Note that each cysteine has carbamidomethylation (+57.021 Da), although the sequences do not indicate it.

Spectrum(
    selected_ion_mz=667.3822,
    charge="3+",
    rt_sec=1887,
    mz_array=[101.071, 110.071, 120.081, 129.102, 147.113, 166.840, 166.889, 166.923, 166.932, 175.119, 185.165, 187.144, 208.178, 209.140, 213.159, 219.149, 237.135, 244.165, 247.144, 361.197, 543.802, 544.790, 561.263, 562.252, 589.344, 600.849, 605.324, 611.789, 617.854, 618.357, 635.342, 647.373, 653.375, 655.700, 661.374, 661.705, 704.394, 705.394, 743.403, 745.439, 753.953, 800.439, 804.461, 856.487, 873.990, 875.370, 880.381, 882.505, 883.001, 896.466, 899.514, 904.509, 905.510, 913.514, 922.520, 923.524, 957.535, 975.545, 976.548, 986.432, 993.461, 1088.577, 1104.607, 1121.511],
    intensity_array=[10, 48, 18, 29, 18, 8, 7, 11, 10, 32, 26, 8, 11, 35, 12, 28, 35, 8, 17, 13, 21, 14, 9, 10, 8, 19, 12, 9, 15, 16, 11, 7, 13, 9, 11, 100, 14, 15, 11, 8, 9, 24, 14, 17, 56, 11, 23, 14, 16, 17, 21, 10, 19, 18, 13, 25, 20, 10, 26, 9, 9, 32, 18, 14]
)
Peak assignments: 175.119 = y1 +R, 589.344 = y5, 800.439 = y7 +PN, 753.953 = y13++, 882.505 = y15++ +QE, 237.135 = b2 +HV, 600.849 = b10++, 913.514 = b16++, 745.439 = y13-NH3++, 873.990 = y15-NH3++, 923.524 = y16-NH3++, 904.509 = b16-H2O++, 209.140 = a2, 661.374 = prec-H2O+++, 661.705 = prec-NH3+++, 101.071 = imm. Q, 110.071 = imm. H, 120.081 = imm. F, 883.001 = y15++ isotope
Interpretation: HVQELRPIARPNPGFLR
Confidence: 90%
Mods: none
Calculated monoisotopic mass: 1999.1228 Da
Explained intensity: 43%
Cleavages seen: 5 of 16
From protein: Protein phosphatase Slingshot homolog 3 (SSH3, Q8TE77)
Likely also present: FVMTIENPAGKK (2+), giving 147.113 = y1, 247.144 = b2, 743.403 = y7, 856.487 = y8, 957.535 = y9, 1088.577 = y10

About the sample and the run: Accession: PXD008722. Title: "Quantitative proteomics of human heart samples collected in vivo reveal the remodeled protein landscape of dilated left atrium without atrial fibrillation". Sample from Homo sapiens. Recorded for this sample: material: right atrium biopsy; clinical group: mitral valve regurgitation; fraction: 5. The digest was prepared with trypsin. Fragmentation by HCD; spectra measured on Q Exactive.